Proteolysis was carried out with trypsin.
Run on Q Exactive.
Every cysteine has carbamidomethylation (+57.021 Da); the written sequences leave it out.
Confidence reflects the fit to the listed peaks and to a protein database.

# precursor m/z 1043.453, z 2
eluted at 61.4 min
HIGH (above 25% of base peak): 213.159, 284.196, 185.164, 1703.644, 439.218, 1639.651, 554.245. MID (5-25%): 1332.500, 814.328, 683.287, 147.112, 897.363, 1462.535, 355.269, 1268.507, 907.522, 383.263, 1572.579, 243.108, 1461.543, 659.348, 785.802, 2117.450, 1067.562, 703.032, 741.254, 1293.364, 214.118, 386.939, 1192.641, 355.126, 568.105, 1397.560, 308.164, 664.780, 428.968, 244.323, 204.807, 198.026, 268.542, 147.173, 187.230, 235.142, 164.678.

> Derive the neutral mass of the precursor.
A neutral mass of 2084.891 Da follows from (m/z − 1.00728) × 2.

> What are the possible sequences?
VLAVNQENEQM(+15.99)MEDYEK
Probability: 85%
Not ruled out: something else (15%)

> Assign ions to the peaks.
y1 at 147.112, a2 at 185.164, b2 at 213.159, int(VN) at 214.118, int(NQ) at 243.108, b3 at 284.196, a4 at 355.269, b4 at 383.263, y3 at 439.218, y4 at 554.245, y5 at 683.287, y6 at 814.328, y7-CH4SO at 897.363, y10-CH4SO at 1268.507, y10 at 1332.500, y11 at 1461.543, y11 isotope at 1462.535, y12-NH3 at 1572.579, y13-CH4SO at 1639.651, y13 at 1703.644

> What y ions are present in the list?
y1, y3, y4, y5, y6, y10, y11 and y13.